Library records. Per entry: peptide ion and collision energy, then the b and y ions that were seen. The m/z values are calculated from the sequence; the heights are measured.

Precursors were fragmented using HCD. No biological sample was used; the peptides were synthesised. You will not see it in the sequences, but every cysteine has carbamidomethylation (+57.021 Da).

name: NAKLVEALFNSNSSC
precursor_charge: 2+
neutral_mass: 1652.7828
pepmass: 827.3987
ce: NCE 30
m_z: [179.048,186.087,266.081,314.182,353.113,420.253,427.266,467.155,526.335,554.188,594.325,655.377,668.230,726.414,815.299,839.499,986.567,1100.610,1187.642,1301.685]
y: [999,81,709,185,164,26,356,76,386,100,34,169,100,328,83,400,174,86,48,30]
ann: ["y1","b2","y2","b3","y3","b8 2+","b4","y4","b5","y5","b11 2+","b6","y6","b7","y7","b8","b9","b10","b11","b12"]

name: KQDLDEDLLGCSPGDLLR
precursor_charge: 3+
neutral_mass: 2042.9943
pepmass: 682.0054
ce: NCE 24
m_z: [175.119,257.161,288.203,335.698,379.214,401.287,422.688,459.229,479.230,485.272,487.740,516.314,535.772,544.282,564.283,573.336,600.299,644.298,670.388,687.814,729.341,757.420,822.365,844.368,917.451,957.452,958.457,974.472,1070.536,1087.556,1127.558,1287.589,1374.621]
y: [59,13,68,317,170,52,57,112,132,29,57,18,117,121,92,73,41,35,999,28,31,494,13,421,252,890,400,884,269,89,143,51,59]
ann: ["y1","b2","y2","y6 2+","y7 2+","y3","b7 2+","y8 2+","b8 2+","b4","y9 2+","y4","b9 2+","y10 2+","b10 2+","y5","b5","b11 2+","y6","b12 2+","b6","y7","b15 2+","b7","y8","b8","y17 2+","y9","b9","y10","b10","b11","b12"]

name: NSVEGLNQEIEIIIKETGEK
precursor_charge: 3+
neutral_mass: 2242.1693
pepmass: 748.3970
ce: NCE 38
m_z: [147.113,202.082,276.155,301.151,333.177,434.225,563.267,691.362,804.446,917.530,1030.614,1159.657,1272.741,1401.784]
y: [799,999,252,682,270,610,659,899,828,830,474,658,359,188]
ann: ["y1","b2","y2","b3","y3","y4","y5","y6","y7","y8","y9","y10","y11","y12"]

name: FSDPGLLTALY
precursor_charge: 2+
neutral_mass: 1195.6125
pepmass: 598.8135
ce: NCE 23
m_z: [182.081,235.108,295.165,350.135,366.202,467.250,504.209,580.334,617.293,730.377,831.425,847.492,902.462,1015.546]
y: [843,29,454,70,65,205,31,268,500,474,182,139,999,769]
ann: ["y1","b2","y2","b3","y3","y4","b5","y5","b6","b7","b8","y8","b9","b10"]

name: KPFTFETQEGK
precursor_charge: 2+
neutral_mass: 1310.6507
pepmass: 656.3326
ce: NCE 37
m_z: [147.113,204.134,226.155,333.177,373.223,461.235,474.271,562.283,583.280,592.285,621.340,691.326,750.382,838.394,851.430,939.442,979.488,1086.510,1108.531,1165.552,1183.563]
y: [365,999,497,453,207,246,112,731,151,160,114,366,198,515,176,865,101,650,77,161,714]
ann: ["y1","y2","b2","y3","b3","y4","b4","y5","b10 2+","y10 2+","b5","y6","b6","y7","b7","y8","b8","y9","b9","b10","y10"]

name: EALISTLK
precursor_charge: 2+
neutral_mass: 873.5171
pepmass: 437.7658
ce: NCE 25
m_z: [147.113,201.087,260.197,281.184,314.171,337.726,361.245,373.245,448.277,561.361,674.445,745.482]
y: [46,95,35,38,25,114,67,4,999,454,232,26]
ann: ["y1","b2","y2","y5 2+","b3","y6 2+","y3","y7 2+","y4","y5","y6","y7"]

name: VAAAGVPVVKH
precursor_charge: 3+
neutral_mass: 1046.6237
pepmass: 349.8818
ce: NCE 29
m_z: [156.077,171.113,242.150,284.172,290.184,313.187,339.719,368.229,370.208,383.240,403.748,439.266,469.277,474.785,482.309,566.330,579.361,678.430,735.451,806.488,877.525]
y: [728,430,74,300,845,13,27,29,182,312,66,36,25,18,142,4,999,18,89,60,7]
ann: ["y1","b2","b3","y2","y5 2+","b4","y6 2+","y7 2+","b5","y3","y8 2+","y9 2+","b6","y10 2+","y4","b7","y5","y6","y7","y8","y9"]

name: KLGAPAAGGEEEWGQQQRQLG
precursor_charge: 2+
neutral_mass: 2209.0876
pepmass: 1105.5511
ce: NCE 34
m_z: [159.095,242.186,299.208,317.182,370.245,467.298,473.283,538.335,601.342,609.372,666.393,723.415,729.400,801.369,805.384,836.887,852.457,857.459,869.413,914.480,920.932,947.464,956.451,981.500,984.962,1011.493,1041.504,1068.035,1100.560,1110.543,1229.602,1296.622,1353.643,1358.645,1487.687,1544.709,1601.730,1672.767]
y: [23,122,131,38,925,77,292,279,303,416,127,47,351,22,21,31,145,148,110,817,999,176,110,107,83,116,105,162,590,144,273,70,20,194,40,37,96,21]
ann: ["imm. W","b2","b3","y3","b4","b5","y4","b6","y5","b7","b8","b9","y6","y14 2+","b16 2+","y15 2+","b10","y7","b17 2+","y8","y17 2+","b18 2+","y18 2+","b11","y19 2+","b19 2+","y20 2+","b20 2+","y9","b12","y10","b13","b14","y11","y12","y13","y14","y15"]

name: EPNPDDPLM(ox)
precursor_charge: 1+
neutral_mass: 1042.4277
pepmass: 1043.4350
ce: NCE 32
m_z: [166.053,227.103,279.137,341.146,376.190,438.198,491.217,553.225,606.244,668.252,703.297,765.305,817.340,878.389,914.392]
y: [218,32,177,47,999,6,167,20,9,80,337,8,24,22,14]
ann: ["y1","b2","y2","b3","y3","b4","y4","b5","y5","b6","y6","b7","y7","b8","y8"]

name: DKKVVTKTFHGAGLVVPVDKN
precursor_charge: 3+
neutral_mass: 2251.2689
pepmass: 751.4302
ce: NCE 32
m_z: [133.061,244.129,261.156,372.224,376.183,471.293,570.361,572.304,592.843,603.336,621.354,656.872,671.372,685.383,741.925,770.441,791.459,840.993,841.965,891.499,939.054,940.546,941.033,996.568,1005.081,1068.605]
y: [167,631,270,126,265,320,99,999,158,111,80,78,231,185,390,62,580,571,261,181,175,63,220,189,150,118]
ann: ["y1","b2","y2","b3","y3","b4","b5","y5","b10 2+","y12 2+","b11 2+","b12 2+","y6","b13 2+","b14 2+","y7","b15 2+","b16 2+","y16 2+","y17 2+","b18 2+","y9","y18 2+","b19 2+","y19 2+","y11"]

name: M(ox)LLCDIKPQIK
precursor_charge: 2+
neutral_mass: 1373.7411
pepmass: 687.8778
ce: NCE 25
m_z: [147.113,260.197,261.127,374.211,388.255,485.308,501.276,534.241,557.818,558.283,613.403,614.360,614.825,649.268,726.487,762.352,841.514,890.447,1001.545,1114.629,1227.713,1228.643]
y: [207,122,604,748,26,999,101,116,470,28,304,37,55,279,280,315,289,117,902,512,27,91]
ann: ["y1","y2","b2","b3","y3","y4","y8 2+","b4","y9 2+","b9 2+","y5","y10 2+","b10 2+","b5","y6","b6","y7","b7","y8","y9","y10","b10"]

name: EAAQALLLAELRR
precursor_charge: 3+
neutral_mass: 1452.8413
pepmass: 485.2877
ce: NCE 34
m_z: [175.119,201.087,222.656,272.124,287.177,322.696,331.220,379.238,435.780,444.304,492.322,527.840,573.347,591.870,627.388,644.384,662.907,757.468,870.552,983.636,1054.673]
y: [163,68,44,7,9,53,10,179,298,45,421,999,27,352,482,83,92,64,31,8,10]
ann: ["y1","b2","y3 2+","b3","y4 2+","y5 2+","y2","y6 2+","y7 2+","y3","y8 2+","y9 2+","y4","y10 2+","y11 2+","y5","y12 2+","y6","y7","y8","y9"]

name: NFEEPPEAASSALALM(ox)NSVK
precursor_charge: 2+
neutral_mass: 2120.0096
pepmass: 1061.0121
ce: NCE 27
m_z: [147.113,262.119,333.213,391.161,447.256,520.204,594.292,617.257,707.376,752.887,778.413,801.414,843.352,865.935,891.497,914.389,930.456,962.534,985.426,1049.566,1136.598,1207.635,1278.672,1343.611,1407.715,1504.768,1601.820,1730.863]
y: [10,100,5,98,12,66,26,12,26,19,46,999,11,21,27,32,13,17,20,23,47,62,33,7,7,53,203,13]
ann: ["y1","b2","y3","b3","y4","b4","y5","b5","y6","y15 2+","y7","y16 2+","b7","y17 2+","y8","b8","y18 2+","y9","b9","y10","y11","y12","y13","b13","y14","y15","y16","y17"]

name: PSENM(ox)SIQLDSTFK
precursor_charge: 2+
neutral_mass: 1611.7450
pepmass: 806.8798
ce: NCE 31
m_z: [147.113,185.092,294.181,314.135,395.229,428.178,482.261,575.213,597.288,650.316,662.245,710.372,838.430,903.388,951.515,1016.472,1038.547,1131.499,1185.582,1299.625,1428.667,1515.700]
y: [347,396,558,227,224,293,854,190,690,32,150,694,999,251,498,104,959,165,209,243,125,181]
ann: ["y1","b2","y2","b3","y3","b4","y4","b5","y5","y11 2+","b6","y6","y7","b8","y8","b9","y9","b10","y10","y11","y12","y13"]